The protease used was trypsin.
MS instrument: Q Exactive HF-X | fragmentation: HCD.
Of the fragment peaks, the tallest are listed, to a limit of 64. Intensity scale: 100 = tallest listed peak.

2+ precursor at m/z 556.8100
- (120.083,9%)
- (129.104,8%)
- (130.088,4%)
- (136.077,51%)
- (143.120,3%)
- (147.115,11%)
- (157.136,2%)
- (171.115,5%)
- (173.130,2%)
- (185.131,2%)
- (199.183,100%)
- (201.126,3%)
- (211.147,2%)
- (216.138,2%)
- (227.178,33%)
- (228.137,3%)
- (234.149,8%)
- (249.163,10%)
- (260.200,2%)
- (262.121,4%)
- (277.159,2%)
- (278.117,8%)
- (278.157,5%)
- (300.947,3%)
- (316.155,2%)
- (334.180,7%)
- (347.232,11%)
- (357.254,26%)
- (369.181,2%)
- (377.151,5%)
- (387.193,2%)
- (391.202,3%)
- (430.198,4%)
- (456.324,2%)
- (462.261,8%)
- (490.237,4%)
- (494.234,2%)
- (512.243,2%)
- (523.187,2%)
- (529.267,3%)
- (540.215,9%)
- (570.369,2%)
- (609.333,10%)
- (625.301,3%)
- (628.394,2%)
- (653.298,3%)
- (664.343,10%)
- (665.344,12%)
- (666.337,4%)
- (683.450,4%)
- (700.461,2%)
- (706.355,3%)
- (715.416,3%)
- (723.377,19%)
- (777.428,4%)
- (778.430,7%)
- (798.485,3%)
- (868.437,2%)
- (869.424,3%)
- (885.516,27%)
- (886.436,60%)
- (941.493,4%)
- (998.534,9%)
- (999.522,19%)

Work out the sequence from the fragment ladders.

The 2+ precursor at m/z 556.8100 corresponds to a neutral mass of 1111.605 Da.

For the y series, read from the C-terminus and start from water plus a proton (19.018):
y1 147.115: +128.097 = K
y2 234.149: +87.034 = S
y3 347.232: +113.083 = L/I
y4 462.261: +115.029 = D
y5 609.333: +147.072 = F
y6 723.377: +114.044 = N
y7 886.436: +163.059 = Y
y8 999.522: +113.086 = L/I
End of the y ladder to MH+: 113.09 = L/I

The matching peptide is ILYNFDLSK; 1111.591 Da is its calculated mass. The masses do not tell L from I, so that choice is not read from the ladders.

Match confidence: 0.99
Labelled peaks: 120.083 imm F; 129.104 y_1-H2O; 130.088 y_1-NH3; 136.077 imm Y; 147.115 y_1; 173.130 int(LS-CO); 199.183 a_2; 201.126 int(LS); 216.138 y_2-H2O; 227.178 b_2; 234.149 y_2; 249.163 int(LY-CO); 262.121 int(NF); 277.159 int(LY); 278.117 int(YN); 316.155 int(DLS); 347.232 y_3; 377.151 int(NFD); 391.202 int(LYN); 462.261 y_4; 490.237 int(NFDL); 540.215 int(YNFD); 609.333 y_5; 706.355 y_6-NH3; 723.377 y_6; 868.437 y_7-H2O; 869.424 y_7-NH3; 886.436 y_7; 999.522 y_8
Likely also present: LGYIGLTDMK, 2+, precursor 555.80. Ions: 171.115 b_2; 278.157 y_2; 334.180 b_3; 494.234 y_4; 664.343 y_6; 777.428 y_7